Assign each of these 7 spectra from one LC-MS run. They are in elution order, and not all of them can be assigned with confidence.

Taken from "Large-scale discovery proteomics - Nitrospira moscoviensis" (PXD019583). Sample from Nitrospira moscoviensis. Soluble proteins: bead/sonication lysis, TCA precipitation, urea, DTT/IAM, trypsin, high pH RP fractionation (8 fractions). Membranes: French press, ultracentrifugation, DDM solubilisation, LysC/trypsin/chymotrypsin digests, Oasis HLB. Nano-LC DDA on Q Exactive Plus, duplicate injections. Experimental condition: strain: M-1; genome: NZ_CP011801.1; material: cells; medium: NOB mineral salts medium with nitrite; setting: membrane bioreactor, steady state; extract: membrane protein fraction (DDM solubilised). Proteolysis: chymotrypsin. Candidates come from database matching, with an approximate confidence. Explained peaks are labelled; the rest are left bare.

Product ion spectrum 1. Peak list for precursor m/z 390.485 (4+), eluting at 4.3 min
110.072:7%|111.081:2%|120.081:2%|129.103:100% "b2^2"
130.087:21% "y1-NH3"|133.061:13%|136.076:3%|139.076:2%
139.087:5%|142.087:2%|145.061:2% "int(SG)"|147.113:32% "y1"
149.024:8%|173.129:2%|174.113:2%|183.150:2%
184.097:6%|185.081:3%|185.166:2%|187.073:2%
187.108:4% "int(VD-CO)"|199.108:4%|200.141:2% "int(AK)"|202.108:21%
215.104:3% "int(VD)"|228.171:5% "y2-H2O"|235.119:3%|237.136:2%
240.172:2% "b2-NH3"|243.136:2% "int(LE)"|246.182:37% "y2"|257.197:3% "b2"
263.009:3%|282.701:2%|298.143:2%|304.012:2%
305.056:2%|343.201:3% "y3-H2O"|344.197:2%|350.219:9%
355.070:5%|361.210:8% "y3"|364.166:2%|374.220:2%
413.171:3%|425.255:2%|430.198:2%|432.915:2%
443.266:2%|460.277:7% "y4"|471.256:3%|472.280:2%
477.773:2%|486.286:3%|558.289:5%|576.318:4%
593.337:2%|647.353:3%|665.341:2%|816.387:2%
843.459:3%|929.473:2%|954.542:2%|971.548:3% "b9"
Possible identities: {"KKKLEESGAKVDVK": "90%"}
Modifications: none | Explained intensity: 58% | Order not fixed by the main ion series: K3-A9

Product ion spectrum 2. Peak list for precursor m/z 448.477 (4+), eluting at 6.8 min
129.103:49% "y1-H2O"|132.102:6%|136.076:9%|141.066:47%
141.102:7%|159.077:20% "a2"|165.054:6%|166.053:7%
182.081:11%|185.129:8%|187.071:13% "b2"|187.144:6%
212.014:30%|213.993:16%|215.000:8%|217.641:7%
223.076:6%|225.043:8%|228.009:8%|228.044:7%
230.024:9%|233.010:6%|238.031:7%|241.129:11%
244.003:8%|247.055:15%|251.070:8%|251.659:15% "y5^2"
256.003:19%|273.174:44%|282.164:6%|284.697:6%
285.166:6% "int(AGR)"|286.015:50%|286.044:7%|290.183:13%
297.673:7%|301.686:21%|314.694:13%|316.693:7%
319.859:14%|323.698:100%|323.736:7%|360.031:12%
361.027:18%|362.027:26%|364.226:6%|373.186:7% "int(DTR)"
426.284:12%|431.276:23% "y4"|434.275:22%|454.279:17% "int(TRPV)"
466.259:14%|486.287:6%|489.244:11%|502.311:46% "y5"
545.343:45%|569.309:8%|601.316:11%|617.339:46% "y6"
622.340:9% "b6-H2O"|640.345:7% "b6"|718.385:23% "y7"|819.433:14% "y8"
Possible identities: {"ADTRPVM(+15.99)ANTTDAGRAK": "90%"}
Modifications: oxidation on M7 | Explained intensity: 28% | Order not fixed by the main ion series: A1-D2, T3-V6, M7-N9, G14-K17

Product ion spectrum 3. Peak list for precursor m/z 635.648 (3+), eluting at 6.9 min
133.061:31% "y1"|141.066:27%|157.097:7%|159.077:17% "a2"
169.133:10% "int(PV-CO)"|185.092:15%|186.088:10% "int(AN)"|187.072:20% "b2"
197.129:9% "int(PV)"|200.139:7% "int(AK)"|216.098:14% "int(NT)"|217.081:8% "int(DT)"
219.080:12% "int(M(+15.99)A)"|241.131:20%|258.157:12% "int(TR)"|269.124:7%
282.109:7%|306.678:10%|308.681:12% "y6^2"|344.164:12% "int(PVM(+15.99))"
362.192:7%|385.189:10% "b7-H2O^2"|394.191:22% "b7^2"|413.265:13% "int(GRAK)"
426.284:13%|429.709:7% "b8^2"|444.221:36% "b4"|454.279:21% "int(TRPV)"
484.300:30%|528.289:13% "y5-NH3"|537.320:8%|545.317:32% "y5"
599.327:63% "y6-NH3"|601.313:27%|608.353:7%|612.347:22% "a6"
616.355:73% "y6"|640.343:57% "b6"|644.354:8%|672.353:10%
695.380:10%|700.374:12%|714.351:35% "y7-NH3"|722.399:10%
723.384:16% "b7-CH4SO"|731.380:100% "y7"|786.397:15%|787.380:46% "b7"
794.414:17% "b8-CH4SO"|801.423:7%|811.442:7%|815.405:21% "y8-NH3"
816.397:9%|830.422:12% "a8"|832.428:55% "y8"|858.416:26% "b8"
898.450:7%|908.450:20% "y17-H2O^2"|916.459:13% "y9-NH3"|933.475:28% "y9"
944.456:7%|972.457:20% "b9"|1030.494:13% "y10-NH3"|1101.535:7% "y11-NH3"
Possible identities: {"ADTRPVM(+15.99)ANTTDAGRAKN": "99%"}
Modifications: oxidation on M7 | Explained intensity: 77% | Order not fixed by the main ion series: A1-D2, T3-R4, P5-V6, G14-K17

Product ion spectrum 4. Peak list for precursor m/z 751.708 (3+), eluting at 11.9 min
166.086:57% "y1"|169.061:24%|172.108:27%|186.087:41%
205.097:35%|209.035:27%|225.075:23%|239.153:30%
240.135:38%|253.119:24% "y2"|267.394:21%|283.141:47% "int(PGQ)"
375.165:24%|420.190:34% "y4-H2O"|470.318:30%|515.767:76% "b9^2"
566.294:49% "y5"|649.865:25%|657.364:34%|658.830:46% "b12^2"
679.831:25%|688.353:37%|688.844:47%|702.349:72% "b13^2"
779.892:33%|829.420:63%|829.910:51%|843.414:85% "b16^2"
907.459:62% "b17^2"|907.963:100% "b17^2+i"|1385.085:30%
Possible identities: {"RFVGARNNDTANSPGQKQGSF picked at isotope +2": "90%"}
Modifications: none | Explained intensity: 50% | Order not fixed by the main ion series: R1-D9, T10-N12, P14-Q16, Q18-G19

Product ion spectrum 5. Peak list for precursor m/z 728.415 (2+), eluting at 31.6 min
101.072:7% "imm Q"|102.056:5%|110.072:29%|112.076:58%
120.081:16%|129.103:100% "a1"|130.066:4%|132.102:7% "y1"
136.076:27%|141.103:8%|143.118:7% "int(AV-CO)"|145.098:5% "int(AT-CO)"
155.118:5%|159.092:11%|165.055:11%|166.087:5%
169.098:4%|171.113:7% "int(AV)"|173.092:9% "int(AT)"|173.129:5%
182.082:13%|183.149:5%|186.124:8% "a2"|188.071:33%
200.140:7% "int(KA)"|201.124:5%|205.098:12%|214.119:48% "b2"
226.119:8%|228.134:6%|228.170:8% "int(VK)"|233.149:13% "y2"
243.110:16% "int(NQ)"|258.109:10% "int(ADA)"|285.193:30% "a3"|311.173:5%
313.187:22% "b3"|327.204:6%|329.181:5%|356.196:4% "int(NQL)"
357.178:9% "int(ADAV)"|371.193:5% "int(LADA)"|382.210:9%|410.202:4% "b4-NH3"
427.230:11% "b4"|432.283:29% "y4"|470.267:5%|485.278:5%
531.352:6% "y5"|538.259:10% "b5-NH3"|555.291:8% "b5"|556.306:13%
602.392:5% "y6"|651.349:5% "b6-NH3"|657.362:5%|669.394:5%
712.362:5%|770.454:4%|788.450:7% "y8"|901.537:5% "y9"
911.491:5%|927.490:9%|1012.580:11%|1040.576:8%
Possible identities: {"K(+27.99)GVNQLADAVKATL": "75%"}

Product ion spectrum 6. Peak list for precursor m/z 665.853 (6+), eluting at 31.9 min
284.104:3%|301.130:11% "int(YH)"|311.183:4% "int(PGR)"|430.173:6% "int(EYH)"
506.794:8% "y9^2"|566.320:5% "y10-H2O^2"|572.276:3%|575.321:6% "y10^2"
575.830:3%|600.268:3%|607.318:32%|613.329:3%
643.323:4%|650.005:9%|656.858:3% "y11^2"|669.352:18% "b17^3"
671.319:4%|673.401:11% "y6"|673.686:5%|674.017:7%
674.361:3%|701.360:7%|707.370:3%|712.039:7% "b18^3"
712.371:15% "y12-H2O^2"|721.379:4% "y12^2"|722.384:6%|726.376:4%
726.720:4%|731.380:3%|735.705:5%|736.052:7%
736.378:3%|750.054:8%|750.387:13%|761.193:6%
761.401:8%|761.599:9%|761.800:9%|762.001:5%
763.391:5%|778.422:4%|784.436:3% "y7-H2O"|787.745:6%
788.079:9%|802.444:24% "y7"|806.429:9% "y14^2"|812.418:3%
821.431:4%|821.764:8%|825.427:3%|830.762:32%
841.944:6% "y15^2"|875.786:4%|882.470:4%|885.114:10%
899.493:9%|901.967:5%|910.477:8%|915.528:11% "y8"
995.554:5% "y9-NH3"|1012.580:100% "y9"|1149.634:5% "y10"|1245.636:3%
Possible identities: {"SVPGRPENTRLPRWPFDQATAGLEYHPIETARVNL picked at isotope +2": "90%"}
Modifications: none | Explained intensity: 47% | Order not fixed by the main ion series: S1-D17, A19-T20, G22-L23, T30-L35

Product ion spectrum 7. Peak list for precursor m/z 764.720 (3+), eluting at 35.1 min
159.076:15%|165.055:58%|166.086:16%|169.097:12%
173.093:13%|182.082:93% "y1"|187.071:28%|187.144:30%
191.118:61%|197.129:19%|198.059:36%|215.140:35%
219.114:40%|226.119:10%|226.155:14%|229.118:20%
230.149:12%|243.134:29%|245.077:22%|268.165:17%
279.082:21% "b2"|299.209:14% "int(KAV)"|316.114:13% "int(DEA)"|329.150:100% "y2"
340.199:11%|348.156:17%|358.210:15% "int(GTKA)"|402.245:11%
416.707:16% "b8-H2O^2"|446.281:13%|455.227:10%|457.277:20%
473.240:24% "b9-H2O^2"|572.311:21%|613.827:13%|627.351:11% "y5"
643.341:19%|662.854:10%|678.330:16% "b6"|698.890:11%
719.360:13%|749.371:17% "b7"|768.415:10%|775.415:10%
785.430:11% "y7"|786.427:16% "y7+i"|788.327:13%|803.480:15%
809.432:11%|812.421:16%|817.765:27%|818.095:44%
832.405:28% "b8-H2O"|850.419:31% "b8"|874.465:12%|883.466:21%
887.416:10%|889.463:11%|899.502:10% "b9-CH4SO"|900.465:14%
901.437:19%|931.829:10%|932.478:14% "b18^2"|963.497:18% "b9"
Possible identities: {"MM(+15.99)KGTIATILDEADGTKAVFY picked at isotope +1": "60%", "M(+15.99)MKGTIATILDEADGTKAVFY picked at isotope +1": "40%"}